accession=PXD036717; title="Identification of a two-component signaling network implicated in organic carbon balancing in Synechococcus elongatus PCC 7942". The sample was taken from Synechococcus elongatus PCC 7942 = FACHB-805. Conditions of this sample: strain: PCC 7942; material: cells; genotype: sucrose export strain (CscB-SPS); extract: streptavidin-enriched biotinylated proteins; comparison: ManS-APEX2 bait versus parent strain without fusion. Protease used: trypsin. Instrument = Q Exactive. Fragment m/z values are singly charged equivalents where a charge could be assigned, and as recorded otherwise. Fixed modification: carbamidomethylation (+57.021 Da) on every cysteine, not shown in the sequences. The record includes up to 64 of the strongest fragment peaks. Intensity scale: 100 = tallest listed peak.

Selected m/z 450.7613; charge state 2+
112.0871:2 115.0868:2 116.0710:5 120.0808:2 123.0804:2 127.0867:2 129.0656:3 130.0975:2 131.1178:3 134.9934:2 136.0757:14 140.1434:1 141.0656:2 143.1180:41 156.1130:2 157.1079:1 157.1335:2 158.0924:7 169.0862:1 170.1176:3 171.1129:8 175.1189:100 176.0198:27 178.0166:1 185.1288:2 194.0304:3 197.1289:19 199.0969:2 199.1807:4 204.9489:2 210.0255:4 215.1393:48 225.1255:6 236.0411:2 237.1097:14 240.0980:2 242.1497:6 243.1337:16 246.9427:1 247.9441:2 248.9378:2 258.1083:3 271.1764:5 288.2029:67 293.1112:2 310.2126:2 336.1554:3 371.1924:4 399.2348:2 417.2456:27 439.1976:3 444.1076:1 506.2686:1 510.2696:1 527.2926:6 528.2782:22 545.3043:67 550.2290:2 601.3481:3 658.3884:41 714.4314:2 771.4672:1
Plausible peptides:
- ELIQEIR 99%
Molecular formula: C39H69N11O13
Theoretical neutral mass: 899.5076 Da
Precursor error: +0.5 ppm
Matched intensity: 68%
Cleavages seen: 6 of 6
Source protein: D-fructose 1,6-bisphosphatase class 2/sedoheptulose 1,7-bisphosphatase (Synpcc7942_0505, Q31QY2)
Organism: Synechococcus elongatus
Observed mass: 899.508 Da
Fragment ions:
112.0871 2 R-NH3 immonium
115.0868 2 unknown
116.0710 5 unknown
120.0808 2 unknown
123.0804 2 unknown
127.0867 2 unknown
129.0656 3 unknown
130.0975 2 unknown
131.1178 3 unknown
134.9934 2 unknown
136.0757 14 unknown
140.1434 1 unknown
141.0656 2 unknown
143.1180 41 unknown
156.1130 2 unknown
157.1079 1 y1-H2O
157.1335 2 unknown
158.0924 7 y1-NH3
169.0862 1 unknown
170.1176 3 unknown
171.1129 8 unknown
175.1189 100 y1
176.0198 27 unknown
178.0166 1 unknown
185.1288 2 unknown
194.0304 3 unknown
197.1289 19 unknown
199.0969 2 unknown
199.1807 4 unknown
204.9489 2 unknown
210.0255 4 unknown
215.1393 48 a2
225.1255 6 b2-H2O
236.0411 2 unknown
237.1097 14 unknown
240.0980 2 QE-H2O internal
242.1497 6 IQ internal
243.1337 16 b2
246.9427 1 unknown
247.9441 2 unknown
248.9378 2 unknown
258.1083 3 QE internal
271.1764 5 y2-NH3
288.2029 67 y2
293.1112 2 unknown
310.2126 2 unknown
336.1554 3 unknown
371.1924 4 IQE internal
399.2348 2 y3-H2O
417.2456 27 y3
439.1976 3 unknown
444.1076 1 unknown
506.2686 1 unknown
510.2696 1 unknown
527.2926 6 y4-H2O
528.2782 22 y4-NH3
545.3043 67 y4
550.2290 2 unknown
601.3481 3 unknown
658.3884 41 y5
714.4314 2 unknown
771.4672 1 y6